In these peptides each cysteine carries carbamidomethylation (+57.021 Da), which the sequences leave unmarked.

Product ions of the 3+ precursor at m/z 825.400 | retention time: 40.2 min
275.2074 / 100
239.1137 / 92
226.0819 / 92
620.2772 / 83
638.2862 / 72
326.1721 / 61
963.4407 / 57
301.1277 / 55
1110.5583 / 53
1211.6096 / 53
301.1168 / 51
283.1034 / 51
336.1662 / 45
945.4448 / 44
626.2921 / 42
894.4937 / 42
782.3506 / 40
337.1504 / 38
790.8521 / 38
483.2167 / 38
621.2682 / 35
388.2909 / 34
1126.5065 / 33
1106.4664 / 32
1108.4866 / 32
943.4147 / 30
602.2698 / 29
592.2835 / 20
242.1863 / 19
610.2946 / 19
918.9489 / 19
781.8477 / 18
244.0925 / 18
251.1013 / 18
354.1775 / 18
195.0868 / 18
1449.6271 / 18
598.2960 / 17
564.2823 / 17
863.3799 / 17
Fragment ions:
| m/z | ion |
|---|---|
| 275.2074 | y2 |
| 388.2909 | y3 |
| 894.4937 | y7 |
| 1110.5583 | y9 |
| 1211.6096 | y10 |
| 918.9489 | y15(2+) |
| 244.0925 | b2 |
| 301.1168 | b3 |
| 638.2862 | b6 |
| 963.4407 | b9 |
| 1126.5065 | b10 |
| 790.8521 | b14(2+) |
| 226.0819 | b2-H2O |
| 283.1034 | b3-H2O |
| 483.2167 | b5-H2O |
| 620.2772 | b6-H2O |
| 621.2682 | b6-NH3 |
| 945.4448 | b9-H2O |
| 1108.4866 | b10-H2O |
| 781.8477 | b14-H2O(2+) |
| 782.3506 | b14-NH3(2+) |
| 863.3799 | b15-H2O(2+) |
| 610.2946 | a6 |
| 239.1137 | internal TH |
| 242.1863 | internal IK |
| 301.1277 | internal YH |
| 326.1721 | internal PID |
| 336.1662 | internal THP |
| 626.2921 | internal PIDYH |
Sequence: ENGVTHPIDYHTTDYVDEIKK
ID confidence: 99%
Calculated mass: 2473.1761 Da
Share of listed intensity explained: 84%
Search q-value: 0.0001
Protein's organism: Homo sapiens
Precursor neutral mass: 2473.178 Da

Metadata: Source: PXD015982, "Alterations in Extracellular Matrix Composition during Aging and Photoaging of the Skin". The sample was prepared from Homo sapiens. The sample: material: skin, forearm (sun-exposed); extract: cellular fraction (NaCl/CHAPS). The enzyme used for digestion was trypsin. Acquired on LTQ Orbitrap Velos.